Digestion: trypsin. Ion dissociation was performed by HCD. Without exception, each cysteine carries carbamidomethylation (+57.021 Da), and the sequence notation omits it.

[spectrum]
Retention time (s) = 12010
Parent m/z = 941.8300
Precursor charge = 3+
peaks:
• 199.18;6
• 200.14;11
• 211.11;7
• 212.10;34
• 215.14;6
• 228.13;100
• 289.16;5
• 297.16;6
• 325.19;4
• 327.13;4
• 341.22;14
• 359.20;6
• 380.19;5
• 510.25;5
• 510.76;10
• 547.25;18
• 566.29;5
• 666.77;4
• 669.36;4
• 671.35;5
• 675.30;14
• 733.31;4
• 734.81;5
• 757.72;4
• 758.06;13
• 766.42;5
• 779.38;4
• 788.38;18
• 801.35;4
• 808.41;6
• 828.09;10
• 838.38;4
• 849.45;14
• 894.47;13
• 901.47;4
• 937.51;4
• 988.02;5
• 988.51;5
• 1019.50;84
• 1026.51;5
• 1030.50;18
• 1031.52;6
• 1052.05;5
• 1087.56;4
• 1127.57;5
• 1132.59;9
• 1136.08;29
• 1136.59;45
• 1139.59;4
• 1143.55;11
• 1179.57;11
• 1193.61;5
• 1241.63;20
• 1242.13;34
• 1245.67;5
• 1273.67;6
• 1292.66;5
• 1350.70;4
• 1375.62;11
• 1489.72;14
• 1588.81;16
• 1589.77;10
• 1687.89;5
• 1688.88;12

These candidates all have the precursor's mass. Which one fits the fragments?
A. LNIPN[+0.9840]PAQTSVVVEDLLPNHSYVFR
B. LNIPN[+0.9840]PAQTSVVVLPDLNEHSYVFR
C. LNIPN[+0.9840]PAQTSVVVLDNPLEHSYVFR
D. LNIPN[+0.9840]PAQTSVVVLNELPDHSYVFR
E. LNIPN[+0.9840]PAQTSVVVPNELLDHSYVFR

It's A: LNIPN[+0.9840]PAQTSVVVEDLLPNHSYVFR.

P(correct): 95%
Peak assignments: {"671.35": "y5", "808.41": "y6", "1019.50": "y8", "510.25": "y8²⁺", "1132.59": "y9", "1245.67": "y10", "1489.72": "y12", "1588.81": "y13", "1687.89": "y14", "937.51": "y16²⁺", "988.02": "y17²⁺", "1052.05": "y18²⁺", "1087.56": "y19²⁺", "1136.08": "y20²⁺", "1193.61": "y21²⁺", "1242.13": "y22²⁺", "228.13": "b2", "341.22": "b3", "849.45": "b8", "1136.59": "b11", "1127.57": "y20-NH3²⁺", "211.11": "b2-NH3", "200.14": "a2", "212.10": "int PN", "297.16": "int PAQ", "325.19": "int NIP"}